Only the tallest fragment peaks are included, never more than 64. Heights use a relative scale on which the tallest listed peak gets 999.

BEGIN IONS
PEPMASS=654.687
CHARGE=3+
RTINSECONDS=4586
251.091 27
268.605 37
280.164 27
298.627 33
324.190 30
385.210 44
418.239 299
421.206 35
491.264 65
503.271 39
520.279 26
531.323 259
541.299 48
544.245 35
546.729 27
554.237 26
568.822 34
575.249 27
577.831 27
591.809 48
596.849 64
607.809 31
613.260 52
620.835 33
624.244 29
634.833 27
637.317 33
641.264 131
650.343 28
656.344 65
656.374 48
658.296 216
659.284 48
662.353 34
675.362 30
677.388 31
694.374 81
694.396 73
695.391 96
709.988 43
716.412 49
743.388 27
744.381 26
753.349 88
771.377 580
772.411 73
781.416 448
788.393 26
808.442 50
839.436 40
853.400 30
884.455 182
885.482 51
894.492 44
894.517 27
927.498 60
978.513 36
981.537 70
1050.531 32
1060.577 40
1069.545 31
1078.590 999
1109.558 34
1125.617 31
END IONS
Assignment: KDNWNILPSLSYIGVSR
How sure: 0.99
Mods: none
Monoisotopic mass: 1961.0371 Da
Explained intensity: 66%
Precursor neutral mass: 1961.039 Da
Fragment matches:
1078.590	y10
771.377	b6
781.416	y7
418.239	y4
531.323	y5
658.296	b5
884.455	b7
641.264	b5-NH3
694.396	y6
981.537	y9
491.264	b8²⁺
385.210	int PSLS
894.492	y8
1060.577	y10-H2O
544.245	b4
421.206	int SYIG
1050.531	b9-H2O
634.833	b11²⁺

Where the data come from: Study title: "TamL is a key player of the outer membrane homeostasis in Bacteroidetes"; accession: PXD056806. Sample organism: Flavobacterium johnsoniae. Recorded for this sample: medium: CYE medium. The enzyme used for digestion was trypsin. Spectrometer: timsTOF Pro.